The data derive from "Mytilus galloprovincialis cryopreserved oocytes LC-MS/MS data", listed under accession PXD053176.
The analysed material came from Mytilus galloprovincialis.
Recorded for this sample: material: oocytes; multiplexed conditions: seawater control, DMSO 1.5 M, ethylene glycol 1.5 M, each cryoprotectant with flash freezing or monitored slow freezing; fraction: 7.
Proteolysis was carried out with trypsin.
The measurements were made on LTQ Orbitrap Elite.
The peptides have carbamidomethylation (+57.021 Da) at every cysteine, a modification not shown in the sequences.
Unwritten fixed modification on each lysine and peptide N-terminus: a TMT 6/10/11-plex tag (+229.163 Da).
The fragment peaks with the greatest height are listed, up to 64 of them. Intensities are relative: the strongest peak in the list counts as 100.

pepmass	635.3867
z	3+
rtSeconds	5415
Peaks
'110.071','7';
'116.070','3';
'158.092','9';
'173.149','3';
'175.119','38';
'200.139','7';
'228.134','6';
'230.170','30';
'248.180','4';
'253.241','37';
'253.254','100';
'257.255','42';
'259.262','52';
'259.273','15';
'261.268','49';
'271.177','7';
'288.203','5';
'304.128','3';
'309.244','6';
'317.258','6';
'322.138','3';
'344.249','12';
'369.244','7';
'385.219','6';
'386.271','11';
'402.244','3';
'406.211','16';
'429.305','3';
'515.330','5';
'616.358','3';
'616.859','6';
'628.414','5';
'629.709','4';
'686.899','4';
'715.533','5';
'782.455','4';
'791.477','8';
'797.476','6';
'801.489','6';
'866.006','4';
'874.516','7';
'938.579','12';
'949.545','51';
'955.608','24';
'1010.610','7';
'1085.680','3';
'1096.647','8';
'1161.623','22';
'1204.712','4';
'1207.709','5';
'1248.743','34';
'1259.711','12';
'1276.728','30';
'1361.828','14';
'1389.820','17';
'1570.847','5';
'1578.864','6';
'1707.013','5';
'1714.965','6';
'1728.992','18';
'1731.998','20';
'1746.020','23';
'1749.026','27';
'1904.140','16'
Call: RKPDGTYIINLR [very strong]
Modifications: only the fixed ones
Monoisotopic mass: 1903.1409 Da
Intensity explained: 36%
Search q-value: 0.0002
Protein: Small ribosomal subunit protein uS2 (MGAL_10B014739, A0A8B6EKC0)
Protein positions: 41-52
Residues the ladder does not order: P3-D4, G5-T6
Fragment annotation:
158.092  y1-NH3
175.119  y1
230.170  tag ion
271.177  y2-NH3
288.203  y2
304.128  internal-GTY-H2O
322.138  internal-GTY
385.219  y3-NH3
386.271  b1
402.244  y3
515.330  y4
628.414  y5
629.709  p-NH3³⁺
686.899  b8-NH3²⁺
715.533  a2
791.477  y6
874.516  y7-H2O
938.579  b4-NH3
949.545  y8
955.608  b4
1096.647  b6-NH3
1161.623  y10
1259.711  b7-NH3
1361.828  a8
1389.820  b8
1904.140  p